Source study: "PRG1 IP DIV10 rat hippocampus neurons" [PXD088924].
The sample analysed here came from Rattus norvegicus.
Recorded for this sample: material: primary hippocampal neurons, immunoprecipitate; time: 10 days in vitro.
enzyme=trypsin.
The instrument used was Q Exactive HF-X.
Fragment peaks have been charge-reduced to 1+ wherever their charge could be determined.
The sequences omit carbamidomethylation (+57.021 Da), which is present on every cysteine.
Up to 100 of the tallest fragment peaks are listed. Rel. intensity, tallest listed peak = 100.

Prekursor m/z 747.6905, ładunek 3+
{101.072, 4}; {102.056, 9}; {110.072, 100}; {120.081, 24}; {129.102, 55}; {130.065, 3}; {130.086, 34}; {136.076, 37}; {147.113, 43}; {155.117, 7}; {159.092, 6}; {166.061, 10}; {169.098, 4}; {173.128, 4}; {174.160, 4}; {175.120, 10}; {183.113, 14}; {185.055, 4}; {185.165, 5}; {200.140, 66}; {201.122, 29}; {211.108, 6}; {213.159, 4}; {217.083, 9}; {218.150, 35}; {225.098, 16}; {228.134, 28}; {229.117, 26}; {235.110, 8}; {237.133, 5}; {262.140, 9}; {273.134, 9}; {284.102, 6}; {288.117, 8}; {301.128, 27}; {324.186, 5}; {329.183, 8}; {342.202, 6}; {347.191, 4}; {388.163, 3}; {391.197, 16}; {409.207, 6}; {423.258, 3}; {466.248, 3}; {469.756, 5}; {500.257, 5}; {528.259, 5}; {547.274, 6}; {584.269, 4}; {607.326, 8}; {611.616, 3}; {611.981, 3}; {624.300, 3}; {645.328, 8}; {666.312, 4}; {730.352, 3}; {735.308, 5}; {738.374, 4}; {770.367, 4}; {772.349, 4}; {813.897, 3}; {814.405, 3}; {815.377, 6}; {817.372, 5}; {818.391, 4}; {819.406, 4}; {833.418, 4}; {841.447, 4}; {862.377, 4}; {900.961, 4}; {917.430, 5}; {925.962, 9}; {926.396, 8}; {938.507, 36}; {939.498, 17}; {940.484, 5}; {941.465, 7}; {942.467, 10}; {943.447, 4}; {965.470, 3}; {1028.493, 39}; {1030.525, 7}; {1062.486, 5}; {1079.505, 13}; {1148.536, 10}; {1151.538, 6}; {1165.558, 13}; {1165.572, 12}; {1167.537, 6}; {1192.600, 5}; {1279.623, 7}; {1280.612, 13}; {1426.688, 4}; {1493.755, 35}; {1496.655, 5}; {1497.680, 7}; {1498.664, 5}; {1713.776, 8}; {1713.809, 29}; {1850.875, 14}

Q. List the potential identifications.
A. NLYHSEAFSINFRDAEEAK (very strong)

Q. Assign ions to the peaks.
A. y1 (147.113) | y2 (218.150) | y3 (347.191) | y5 (547.274) | y7 (818.391) | y8 (965.470) | y9 (1079.505) | y10 (1192.600) | y11 (1279.623) | y12 (1426.688) | y14^2 (813.897) | y15 (1713.809) | y16 (1850.875) | b2 (228.134) | b3 (391.197) | b4 (528.259) | b7 (815.377) | y1-H2O (129.102) | y1-NH3 (130.086) | y2-NH3 (201.122) | y3-H2O (329.183) | y9-NH3 (1062.486) | y16-NH3^2 (917.430) | b2-NH3 (211.108) | a2 (200.140) | int(SE) (217.083) | int(HS) (225.098) | int(YH-CO) (273.134) | int(SEA) (288.117) | int(YH) (301.128) | int(YHS) (388.163) | imm E (102.056) | imm H (110.072) | imm F (120.081) | imm Y (136.076) | y14^2 M+1 (814.405)

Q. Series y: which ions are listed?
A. y1, y2, y3, y5, y7, y8, y9, y10, y11, y12, y14, y15 and y16.

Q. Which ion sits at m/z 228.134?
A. m/z 228.134 represents b2, namely the first 2 residues (NL), charge 1+.

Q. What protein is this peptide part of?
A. Alpha-1-antiproteinase (SERPINA1, P34955, Bos taurus), residues 158 to 176.

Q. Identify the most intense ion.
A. m/z 110.072 is labelled imm H, which refers to the immonium ion of histidine.